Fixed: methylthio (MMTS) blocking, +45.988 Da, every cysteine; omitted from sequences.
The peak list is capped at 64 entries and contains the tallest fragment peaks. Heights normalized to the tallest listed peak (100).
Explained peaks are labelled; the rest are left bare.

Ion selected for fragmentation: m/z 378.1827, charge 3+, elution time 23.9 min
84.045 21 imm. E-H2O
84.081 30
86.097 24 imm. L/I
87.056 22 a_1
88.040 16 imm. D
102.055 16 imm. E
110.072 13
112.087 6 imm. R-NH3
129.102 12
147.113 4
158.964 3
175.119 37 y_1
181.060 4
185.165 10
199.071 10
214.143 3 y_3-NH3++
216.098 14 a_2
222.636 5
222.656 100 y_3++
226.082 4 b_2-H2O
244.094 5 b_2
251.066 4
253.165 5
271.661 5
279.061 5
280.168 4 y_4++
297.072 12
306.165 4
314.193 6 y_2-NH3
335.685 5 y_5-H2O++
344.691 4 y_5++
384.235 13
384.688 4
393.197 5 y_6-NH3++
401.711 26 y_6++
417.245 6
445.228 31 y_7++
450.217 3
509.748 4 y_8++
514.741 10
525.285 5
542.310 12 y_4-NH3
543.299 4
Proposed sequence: NESNEDIRR (99%)
Mods: none | Formula: C43H73N17O19 | Theoretical neutral mass: 1131.5269 Da | Bonds covered: 7 of 8 | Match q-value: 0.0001 | Organism: Saccharomyces cerevisiae | Order taken from the database: I7-R8

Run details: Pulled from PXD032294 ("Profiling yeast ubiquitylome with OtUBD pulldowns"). Organism: Saccharomyces cerevisiae. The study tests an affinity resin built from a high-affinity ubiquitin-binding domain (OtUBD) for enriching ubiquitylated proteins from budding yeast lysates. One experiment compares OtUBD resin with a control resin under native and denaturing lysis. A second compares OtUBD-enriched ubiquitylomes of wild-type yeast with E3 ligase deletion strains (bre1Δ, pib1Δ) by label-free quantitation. Conditions of this sample: material: whole cell lysate, affinity pulldown eluate; medium: YPD; time: mid-exponential phase. The sample was digested using trypsin. Instrument of acquisition: Q Exactive.